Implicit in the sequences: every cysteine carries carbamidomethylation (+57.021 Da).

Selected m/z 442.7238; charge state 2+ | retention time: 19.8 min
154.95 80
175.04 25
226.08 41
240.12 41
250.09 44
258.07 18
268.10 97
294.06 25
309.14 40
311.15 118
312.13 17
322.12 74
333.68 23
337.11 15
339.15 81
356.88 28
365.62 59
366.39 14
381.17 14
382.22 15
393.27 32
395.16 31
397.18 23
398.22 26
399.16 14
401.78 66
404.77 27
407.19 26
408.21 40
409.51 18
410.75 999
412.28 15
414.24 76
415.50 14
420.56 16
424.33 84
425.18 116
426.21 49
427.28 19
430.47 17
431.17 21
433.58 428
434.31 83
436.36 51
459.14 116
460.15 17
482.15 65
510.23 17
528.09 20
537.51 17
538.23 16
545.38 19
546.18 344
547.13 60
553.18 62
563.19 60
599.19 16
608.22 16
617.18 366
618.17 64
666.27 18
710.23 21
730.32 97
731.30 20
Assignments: y1 (175.04), y2 (322.12), y3 (459.14), y4 (546.18), y5 (617.18), y5++ (309.14), y6 (730.32), y6++ (365.62), y7++ (414.24), b2 (154.95), b3 (268.10), b4 (339.15), b5 (426.21), b6 (563.19), b7 (710.23), y4-H2O (528.09), b3-H2O (250.09), b5-H2O (408.21), a3 (240.12), a4 (311.15), a5 (398.22), prec-H2O++ (433.58), b5 M+1 (427.28), y3 M+1 (460.15), y4 M+1 (547.13), y5 M+1 (618.17), y6 M+1 (731.30)
Peptide call: GPLASHM(+15.99)R
Est. probability: 99%
Other possibilities: n/a
Modifications: oxidation on M7 | Formula: C36H61N13O11S | Calculated mass: 883.4334 Da | Precursor error: -0.4 ppm | Bond coverage: 7 of 7 | Precursor neutral mass: 883.433 Da | Residues whose order the peaks leave open: none

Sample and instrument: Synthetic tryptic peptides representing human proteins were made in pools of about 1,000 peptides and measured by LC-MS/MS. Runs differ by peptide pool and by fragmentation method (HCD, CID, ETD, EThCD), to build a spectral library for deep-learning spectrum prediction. Conditions of this sample: run type: standard; material: synthetic tryptic peptide pool. Precursors were fragmented using CID; instrument: Orbitrap Fusion ETD. Fragments were measured at unit resolution, so match them within 0.5 m/z. The peptides are synthetic standards.